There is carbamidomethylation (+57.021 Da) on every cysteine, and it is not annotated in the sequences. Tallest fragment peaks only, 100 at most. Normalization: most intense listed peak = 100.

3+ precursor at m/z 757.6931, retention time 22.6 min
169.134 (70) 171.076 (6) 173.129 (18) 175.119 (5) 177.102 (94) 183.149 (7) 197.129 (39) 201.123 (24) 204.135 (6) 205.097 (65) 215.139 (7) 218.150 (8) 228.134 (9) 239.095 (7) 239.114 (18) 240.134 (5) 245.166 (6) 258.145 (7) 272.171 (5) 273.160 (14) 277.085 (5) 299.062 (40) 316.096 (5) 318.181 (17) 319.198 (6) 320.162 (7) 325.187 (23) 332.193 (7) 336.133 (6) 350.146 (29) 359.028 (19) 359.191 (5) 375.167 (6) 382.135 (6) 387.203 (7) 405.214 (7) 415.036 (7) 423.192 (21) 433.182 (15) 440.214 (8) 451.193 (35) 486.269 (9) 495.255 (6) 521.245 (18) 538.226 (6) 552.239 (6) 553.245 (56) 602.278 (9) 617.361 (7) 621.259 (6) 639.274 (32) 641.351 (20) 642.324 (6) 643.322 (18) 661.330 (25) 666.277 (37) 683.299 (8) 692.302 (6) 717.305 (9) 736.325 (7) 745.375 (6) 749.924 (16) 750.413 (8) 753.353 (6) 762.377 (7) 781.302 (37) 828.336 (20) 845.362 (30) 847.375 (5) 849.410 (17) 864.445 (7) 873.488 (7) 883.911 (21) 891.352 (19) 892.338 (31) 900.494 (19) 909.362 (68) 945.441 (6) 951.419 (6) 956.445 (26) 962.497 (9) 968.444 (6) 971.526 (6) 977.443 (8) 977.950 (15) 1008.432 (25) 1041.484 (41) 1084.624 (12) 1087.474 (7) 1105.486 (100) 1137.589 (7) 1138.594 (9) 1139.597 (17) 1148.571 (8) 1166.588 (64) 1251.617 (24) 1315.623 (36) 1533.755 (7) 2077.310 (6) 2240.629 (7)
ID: GFISTPDHTPIPVQDNEM[Oxidation]EK
Conf.: 99%
Could also be: none found
Mods: oxidation on M18
Elemental formula: C98H151N25O35S
Calculated mass: 2270.0525 Da
Precursor mass error: +2.2 ppm
Matched intensity: 69%
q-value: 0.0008
Species: Coprothermobacter proteolyticus
Interpreted peaks: int. PV-28 at 169.134 | int. IS-28 at 173.129 | a_2 at 177.102 | int. PV at 197.129 | int. IS at 201.123 | b_2 at 205.097 | int. VQ at 228.134 | int. HT at 239.114 | y_2-18 at 258.145 | int. EM[Oxidation] at 277.085 | b_3 at 318.181 | int. PVQ at 325.187 | int. PDH at 350.146 | y_3-64 at 359.191 | b_4-18 at 387.203 | b_4 at 405.214 | y_3 at 423.192 | int. PVQD at 440.214 | int. TPDH at 451.193 | y_9-64^2+ at 521.245 | y_4 at 552.239 | y_9^2+ at 553.245 | y_5-64 at 602.278 | int. PDHTPI at 661.330 | y_5 at 666.277 | int. PVQDNE at 683.299 | y_6-64 at 717.305 | y_6 at 781.302 | y_7-64 at 845.362 | y_7-18 at 891.352 | y_7-17 at 892.338 | y_7 at 909.362 | b_9 at 956.445 | y_17-18^2+ at 968.444 | y_17^2+ at 977.443 | y_17^2+ M+1 at 977.950 | y_8 at 1008.432 | y_9-64 at 1041.484 | y_9-18 at 1087.474 | y_9 at 1105.486 | a_11 at 1138.594 | b_11-18 at 1148.571 | b_11 at 1166.588 | y_11-64 at 1251.617 | y_11 at 1315.623

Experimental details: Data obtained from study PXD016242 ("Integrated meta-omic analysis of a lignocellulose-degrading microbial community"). The proteins had been digested by trypsin. Precursors were fragmented using HCD; instrument: Q Exactive.